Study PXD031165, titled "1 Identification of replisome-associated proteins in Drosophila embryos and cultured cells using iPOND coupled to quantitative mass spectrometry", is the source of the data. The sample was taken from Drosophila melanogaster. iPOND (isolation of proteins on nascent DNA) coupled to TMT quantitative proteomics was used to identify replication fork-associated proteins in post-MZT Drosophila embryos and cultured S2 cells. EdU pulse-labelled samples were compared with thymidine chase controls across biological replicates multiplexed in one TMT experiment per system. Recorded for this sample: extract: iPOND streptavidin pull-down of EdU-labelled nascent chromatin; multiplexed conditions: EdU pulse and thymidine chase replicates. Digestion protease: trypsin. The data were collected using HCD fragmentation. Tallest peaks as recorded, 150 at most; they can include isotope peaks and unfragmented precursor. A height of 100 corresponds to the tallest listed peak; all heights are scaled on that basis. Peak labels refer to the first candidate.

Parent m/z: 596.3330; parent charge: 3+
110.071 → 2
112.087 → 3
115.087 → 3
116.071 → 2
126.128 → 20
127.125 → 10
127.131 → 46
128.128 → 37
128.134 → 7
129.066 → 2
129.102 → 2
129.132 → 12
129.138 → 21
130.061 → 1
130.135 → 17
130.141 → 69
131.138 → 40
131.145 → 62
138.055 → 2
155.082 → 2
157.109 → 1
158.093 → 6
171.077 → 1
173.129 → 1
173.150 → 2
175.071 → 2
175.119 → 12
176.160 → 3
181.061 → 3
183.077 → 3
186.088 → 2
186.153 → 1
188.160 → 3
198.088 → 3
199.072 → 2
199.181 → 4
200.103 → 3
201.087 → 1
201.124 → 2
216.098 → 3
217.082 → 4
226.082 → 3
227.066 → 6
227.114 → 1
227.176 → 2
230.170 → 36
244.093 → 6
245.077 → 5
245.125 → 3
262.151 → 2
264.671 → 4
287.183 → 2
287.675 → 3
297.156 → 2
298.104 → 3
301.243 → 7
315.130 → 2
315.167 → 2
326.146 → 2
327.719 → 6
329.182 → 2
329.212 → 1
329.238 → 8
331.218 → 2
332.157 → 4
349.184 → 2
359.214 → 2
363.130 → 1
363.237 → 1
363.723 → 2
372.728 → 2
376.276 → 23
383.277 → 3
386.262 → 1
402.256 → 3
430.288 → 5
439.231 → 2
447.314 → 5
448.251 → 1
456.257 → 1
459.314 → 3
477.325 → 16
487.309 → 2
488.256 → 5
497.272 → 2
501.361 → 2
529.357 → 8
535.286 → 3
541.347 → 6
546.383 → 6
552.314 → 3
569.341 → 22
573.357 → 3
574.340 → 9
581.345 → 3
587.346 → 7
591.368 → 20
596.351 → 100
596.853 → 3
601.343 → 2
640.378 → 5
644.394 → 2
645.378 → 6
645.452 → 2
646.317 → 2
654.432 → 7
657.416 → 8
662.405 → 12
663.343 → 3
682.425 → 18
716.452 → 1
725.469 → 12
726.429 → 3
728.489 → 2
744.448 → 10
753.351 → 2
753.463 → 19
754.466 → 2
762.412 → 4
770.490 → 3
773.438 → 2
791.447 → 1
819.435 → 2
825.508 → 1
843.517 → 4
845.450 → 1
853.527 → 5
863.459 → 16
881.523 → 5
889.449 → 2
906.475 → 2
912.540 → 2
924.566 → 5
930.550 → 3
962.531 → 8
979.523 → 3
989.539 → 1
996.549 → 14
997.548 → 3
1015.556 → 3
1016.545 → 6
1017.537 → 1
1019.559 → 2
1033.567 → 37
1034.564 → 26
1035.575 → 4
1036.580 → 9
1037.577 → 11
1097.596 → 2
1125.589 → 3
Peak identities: 376.276 y1 +K[TMT6plex], 477.325 y2 +T, 591.368 y3 +N, 662.405 y4 +A, 791.447 y5 +E, 906.475 y6 +D, 227.176 b2 +LI, 383.277 b3 +R, 569.341 b5 +GE, 682.425 b6 +L, 753.463 b7 +A, 881.523 b8 +Q, 996.549 b9 +D, 1125.589 b10 +E, 459.314 y2-H2O, 573.357 y3-H2O, 574.340 y3-NH3, 287.183 y3-H2O++, 287.675 y3-NH3++, 644.394 y4-H2O, 645.378 y4-NH3, 773.438 y5-H2O, 889.449 y6-NH3, 552.314 b5-NH3, 979.523 b9-NH3, 199.181 a2, 541.347 a5, 654.432 a6, 725.469 a7, 853.527 a8, 1097.596 a10, 315.130 int AQD, 456.257 int IRGE, 112.087 imm(R-NH3), 230.170 whole tag, 126.128 tag reporter, 127.125 tag reporter, 127.131 tag reporter, 128.128 tag reporter, 128.134 tag reporter, 129.132 tag reporter, 129.138 tag reporter, 130.135 tag reporter, 130.141 tag reporter, 131.138 tag reporter, 131.145 tag reporter, 754.466 b7 isotope, 997.548 b9 isotope
Putative IDs:
1. LIRGELAQDEANTK[TMT6plex] (confident, 99%)
PTMs: a TMT 6/10/11-plex tag on K14
Molecular formula: C73[13C]4H132N21[15N]O26
Theoretical neutral mass: 1785.9788 Da
Error: -0.9 ppm
Matched intensity: 55%
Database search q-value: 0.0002
Species: Drosophila melanogaster
Order taken from the database: G4-E5